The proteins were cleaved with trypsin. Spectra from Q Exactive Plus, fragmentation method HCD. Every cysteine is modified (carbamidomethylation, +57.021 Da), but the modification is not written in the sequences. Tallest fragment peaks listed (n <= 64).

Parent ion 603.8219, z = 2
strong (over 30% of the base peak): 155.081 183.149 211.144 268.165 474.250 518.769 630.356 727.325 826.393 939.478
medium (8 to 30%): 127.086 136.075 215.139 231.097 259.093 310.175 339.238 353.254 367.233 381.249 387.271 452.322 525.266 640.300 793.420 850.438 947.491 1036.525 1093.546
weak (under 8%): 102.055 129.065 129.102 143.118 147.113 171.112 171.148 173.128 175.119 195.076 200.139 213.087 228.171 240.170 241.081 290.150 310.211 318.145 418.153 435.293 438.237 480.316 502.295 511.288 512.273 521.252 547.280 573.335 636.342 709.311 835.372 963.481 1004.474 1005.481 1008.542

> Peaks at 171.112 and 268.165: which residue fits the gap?
A gap of 97.053 fits proline (P), residue mass 97.053.

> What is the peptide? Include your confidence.
1) LGPLVSDSQYK, probability 99%

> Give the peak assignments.
826.39 (y7) | 727.33 (y6) | 518.77 (y9^2) | 183.15 (internal-PL-CO) | 211.14 (internal-PL) | 268.17 (b3) | 155.08 (internal-GP) | 939.48 (y8) | 136.08 (immonium Y) | 353.25 (a4) | 1093.55 (y10) | 525.27 (y4) | 452.32 (a5) | 127.09 (internal-GP-CO) | 640.30 (y5) | 310.18 (y2) | 367.23 (internal-GPLV) | 381.25 (b4) | 1036.53 (y9) | 147.11 (y1) | 240.17 (a3) | 547.28 (y10^2) | 171.11 (b2) | 480.32 (b5) | 310.21 (internal-PLV) | 129.10 (y1-H2O) | 143.12 (a2) | 512.27 (internal-PLVSD) | 709.31 (y6-H2O) | 438.24 (y3) | 418.15 (internal-SDSQ)

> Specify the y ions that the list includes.
y1, y2, y3, y4, y5, y6, y7, y8, y9 and y10.

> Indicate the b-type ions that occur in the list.
b2, b3, b4 and b5.

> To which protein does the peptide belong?
Aldehyde dehydrogenase domain-containing protein (Mp_3g17400, A0AAF6B1U3), residues 333 to 343; number of other genes with the same peptide: 1.